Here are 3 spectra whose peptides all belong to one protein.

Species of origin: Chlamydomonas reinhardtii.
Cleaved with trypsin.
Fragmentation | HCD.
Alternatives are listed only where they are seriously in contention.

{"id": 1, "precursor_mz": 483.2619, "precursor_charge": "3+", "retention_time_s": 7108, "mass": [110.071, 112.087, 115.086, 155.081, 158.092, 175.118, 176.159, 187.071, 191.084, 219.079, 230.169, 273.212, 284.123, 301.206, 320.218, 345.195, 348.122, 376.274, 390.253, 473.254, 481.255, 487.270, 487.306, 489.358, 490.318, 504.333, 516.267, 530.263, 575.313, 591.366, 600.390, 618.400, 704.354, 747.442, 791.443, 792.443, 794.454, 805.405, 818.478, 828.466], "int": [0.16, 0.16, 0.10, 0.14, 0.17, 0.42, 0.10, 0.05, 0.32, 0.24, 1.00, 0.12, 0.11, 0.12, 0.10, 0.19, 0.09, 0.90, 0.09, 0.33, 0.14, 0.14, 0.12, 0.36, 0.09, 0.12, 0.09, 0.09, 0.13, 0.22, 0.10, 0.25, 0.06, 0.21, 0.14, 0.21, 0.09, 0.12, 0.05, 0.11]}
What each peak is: 230.169 cleaved tag | 175.118 y(1) | 158.092 y(1)-NH3 | 112.087 imm R-NH3 | 487.270 b(3) | 481.255 y(8)++ | 575.313 y(5) | 301.206 b(1) | 273.212 a(1) | 805.405 y(7) | 530.263 b(8)++ | 704.354 y(6)
Hits:
1) [TMT6plex]-AADRTEGETLR | 99%

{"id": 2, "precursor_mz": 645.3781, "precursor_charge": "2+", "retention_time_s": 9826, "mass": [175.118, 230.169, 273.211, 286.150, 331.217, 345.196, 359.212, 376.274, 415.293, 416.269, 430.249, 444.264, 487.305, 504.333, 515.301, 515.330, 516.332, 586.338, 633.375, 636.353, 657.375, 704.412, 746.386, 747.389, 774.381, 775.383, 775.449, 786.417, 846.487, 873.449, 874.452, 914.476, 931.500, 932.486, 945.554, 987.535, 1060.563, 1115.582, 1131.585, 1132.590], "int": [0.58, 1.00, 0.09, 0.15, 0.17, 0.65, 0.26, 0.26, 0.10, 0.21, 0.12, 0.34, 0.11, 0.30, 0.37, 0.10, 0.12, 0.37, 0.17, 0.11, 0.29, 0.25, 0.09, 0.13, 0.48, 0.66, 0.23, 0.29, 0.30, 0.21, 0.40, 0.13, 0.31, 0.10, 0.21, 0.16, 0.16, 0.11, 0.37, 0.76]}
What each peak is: 230.169 cleaved tag | 345.196 b(1) | 586.338 b(4) | 515.301 b(3) | 444.264 b(2) | 846.487 y(6) | 504.333 y(2) | 786.417 b(6) | 657.375 b(5) | 376.274 y(1) | 704.412 y(4) | 775.449 y(5) | 945.554 y(7) | 416.269 a(2) | 633.375 y(3) | 914.476 b(7) | 487.305 a(3)
Hits:
1) [TMT6plex]-DVAAAEQK[TMT6plex] | 99%

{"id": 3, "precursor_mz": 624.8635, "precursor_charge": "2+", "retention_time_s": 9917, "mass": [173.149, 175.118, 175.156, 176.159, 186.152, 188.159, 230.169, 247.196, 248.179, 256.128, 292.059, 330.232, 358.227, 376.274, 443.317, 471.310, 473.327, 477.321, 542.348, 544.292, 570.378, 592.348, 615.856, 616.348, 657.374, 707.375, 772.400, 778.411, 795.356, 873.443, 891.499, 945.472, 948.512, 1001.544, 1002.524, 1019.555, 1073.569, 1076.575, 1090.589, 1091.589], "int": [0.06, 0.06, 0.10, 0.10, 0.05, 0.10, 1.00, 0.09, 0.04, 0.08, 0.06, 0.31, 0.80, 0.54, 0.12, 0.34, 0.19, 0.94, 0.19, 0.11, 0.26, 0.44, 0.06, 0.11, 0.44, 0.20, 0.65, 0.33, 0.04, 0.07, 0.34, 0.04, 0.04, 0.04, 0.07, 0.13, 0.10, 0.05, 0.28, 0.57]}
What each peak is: 230.169 cleaved tag | 477.321 y(2) | 358.227 b(1) | 772.400 b(5) | 376.274 y(1) | 657.374 b(4) | 592.348 y(3) | 471.310 b(2) | 891.499 y(6) | 778.411 y(5) | 330.232 a(1) | 707.375 y(4) | 542.348 b(3) | 443.317 a(2) | 616.348 p-NH3++ | 873.443 b(6) | 615.856 p-H2O++
Hits:
1) [TMT6plex]-QLADDTK[TMT6plex] | 99%

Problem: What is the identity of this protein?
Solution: Trichohyalin-plectin-homology domain-containing protein (CHLRE_02g078550v5, A0A2K3E0E3).

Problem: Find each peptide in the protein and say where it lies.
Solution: AADRTEGETLR (190-200), QLADDTK (223-229), DVAAAEQK (307-314).

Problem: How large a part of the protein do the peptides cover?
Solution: 6% of the protein: 26 of 462 residues.